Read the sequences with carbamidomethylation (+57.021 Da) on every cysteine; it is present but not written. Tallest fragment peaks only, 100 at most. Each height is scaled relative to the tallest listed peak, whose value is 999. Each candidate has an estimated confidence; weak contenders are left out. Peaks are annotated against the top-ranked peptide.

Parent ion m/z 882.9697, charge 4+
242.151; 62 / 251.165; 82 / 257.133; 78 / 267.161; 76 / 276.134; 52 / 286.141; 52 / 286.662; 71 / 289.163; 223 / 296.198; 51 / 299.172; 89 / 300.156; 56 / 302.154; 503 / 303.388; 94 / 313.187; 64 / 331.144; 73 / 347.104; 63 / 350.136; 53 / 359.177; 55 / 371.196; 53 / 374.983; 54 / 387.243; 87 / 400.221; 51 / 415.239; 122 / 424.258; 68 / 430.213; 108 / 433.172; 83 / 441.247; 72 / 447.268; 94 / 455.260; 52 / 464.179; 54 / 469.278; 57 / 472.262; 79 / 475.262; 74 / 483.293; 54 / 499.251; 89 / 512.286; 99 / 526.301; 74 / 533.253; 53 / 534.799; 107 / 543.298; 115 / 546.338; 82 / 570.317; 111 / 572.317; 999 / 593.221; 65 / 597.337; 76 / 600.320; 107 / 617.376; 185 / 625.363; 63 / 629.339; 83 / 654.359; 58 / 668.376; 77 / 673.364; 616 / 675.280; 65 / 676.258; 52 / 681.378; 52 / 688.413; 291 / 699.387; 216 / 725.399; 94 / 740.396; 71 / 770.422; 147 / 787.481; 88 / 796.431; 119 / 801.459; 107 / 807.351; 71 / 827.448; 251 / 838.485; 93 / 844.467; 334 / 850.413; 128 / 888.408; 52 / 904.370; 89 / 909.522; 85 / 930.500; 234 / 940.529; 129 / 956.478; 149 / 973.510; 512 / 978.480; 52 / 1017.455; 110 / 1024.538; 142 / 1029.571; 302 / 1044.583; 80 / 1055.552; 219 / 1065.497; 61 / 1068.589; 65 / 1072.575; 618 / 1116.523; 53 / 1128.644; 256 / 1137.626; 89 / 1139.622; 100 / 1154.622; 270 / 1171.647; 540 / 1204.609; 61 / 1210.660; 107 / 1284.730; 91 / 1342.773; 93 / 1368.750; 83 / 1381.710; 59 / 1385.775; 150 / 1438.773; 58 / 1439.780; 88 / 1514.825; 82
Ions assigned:
289.16	y3 +GGR
475.26	y5 +SV
572.32	y6 +P
286.66	y6^2
673.36	y7 +T
844.47	y8 +K[+43.0058]
973.51	y9 +E
1072.58	y10 +V
1171.65	y11 +V
1284.73	y12 +I
1385.78	y13 +T
1514.83	y14 +E
302.15	b3 +AMV
415.24	b4 +I
472.26	b5 +G
543.30	b6 +A
600.32	b7 +G
699.39	b8 +V
770.42	b9 +A
827.45	b10 +G
940.53	b11 +I
1068.59	b12 +Q
1139.62	b13 +A
1210.66	b14 +A
1438.77	b16 +LD
956.48	y9-17
1055.55	y10-17
1154.62	y11-17
1368.75	y13-17
681.38	b8-18
387.24	a4
242.15	int. IQ
286.14	int. DLG
299.17	int. GIQ
300.16	int. ALD
313.19	int. IQA
350.14	int. GYE
371.20	int. AALD
400.22	int. VEK[+43.0058]
499.25	int. EK[+43.0058]TP
1439.78	b16 isotope
Rank 1: AMVIGAGVAGIQAALDLGDAGYETIVVEK[+43.0058]TPSVGGR (prob. 90%)
Formula: C153H254N42O51S; Theoretical neutral mass: 3527.8294 Da; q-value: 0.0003; Stretches of unproven order: A1-V3, L15-D16, L17-Y22, S32-V33, G34-R36

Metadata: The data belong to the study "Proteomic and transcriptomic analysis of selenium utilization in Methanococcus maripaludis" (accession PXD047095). Sample source (organism): Methanococcus maripaludis. Digestion enzyme: trypsin. The instrument was Q Exactive, and the fragmentation method was HCD.